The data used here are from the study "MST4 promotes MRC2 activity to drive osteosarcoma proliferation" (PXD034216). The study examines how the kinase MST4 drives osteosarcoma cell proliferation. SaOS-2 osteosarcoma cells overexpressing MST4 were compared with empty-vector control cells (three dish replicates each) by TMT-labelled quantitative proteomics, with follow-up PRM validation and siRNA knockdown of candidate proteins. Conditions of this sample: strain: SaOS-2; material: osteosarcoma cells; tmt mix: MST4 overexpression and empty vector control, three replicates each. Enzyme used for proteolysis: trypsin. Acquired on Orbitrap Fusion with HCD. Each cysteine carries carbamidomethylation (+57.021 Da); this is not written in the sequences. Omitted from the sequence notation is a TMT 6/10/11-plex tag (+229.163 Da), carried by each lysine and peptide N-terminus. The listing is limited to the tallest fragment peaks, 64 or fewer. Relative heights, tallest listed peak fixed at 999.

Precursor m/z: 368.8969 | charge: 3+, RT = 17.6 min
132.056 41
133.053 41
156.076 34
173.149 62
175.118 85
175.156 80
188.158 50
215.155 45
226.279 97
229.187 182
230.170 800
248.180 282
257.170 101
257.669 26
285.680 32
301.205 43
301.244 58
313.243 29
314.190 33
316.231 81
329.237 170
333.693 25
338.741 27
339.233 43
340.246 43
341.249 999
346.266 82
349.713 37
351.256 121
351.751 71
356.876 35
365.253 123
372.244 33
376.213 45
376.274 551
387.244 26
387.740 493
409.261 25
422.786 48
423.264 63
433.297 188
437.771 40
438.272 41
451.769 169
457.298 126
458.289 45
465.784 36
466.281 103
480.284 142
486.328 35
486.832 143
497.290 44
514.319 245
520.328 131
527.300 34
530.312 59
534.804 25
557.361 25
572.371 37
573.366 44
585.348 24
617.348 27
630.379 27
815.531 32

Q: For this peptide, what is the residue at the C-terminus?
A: Lysine (K).

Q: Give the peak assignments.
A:
ion	m/z
y1	376.27
y2	433.30
y3	520.33
b1	329.24
b2	457.30
b3	514.32
b4	585.35
y5-H2O	630.38
b3-NH3	497.29
a1	301.24
a3	486.33
a4	557.36
cleaved tag	230.17

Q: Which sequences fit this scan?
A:
  VQGASGK - 0.98

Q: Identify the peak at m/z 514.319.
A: Ion: b3. m/z: 514.319. Corresponds to the first 3 residues (VQG), charge 1+.

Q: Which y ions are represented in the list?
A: y1, y2 and y3.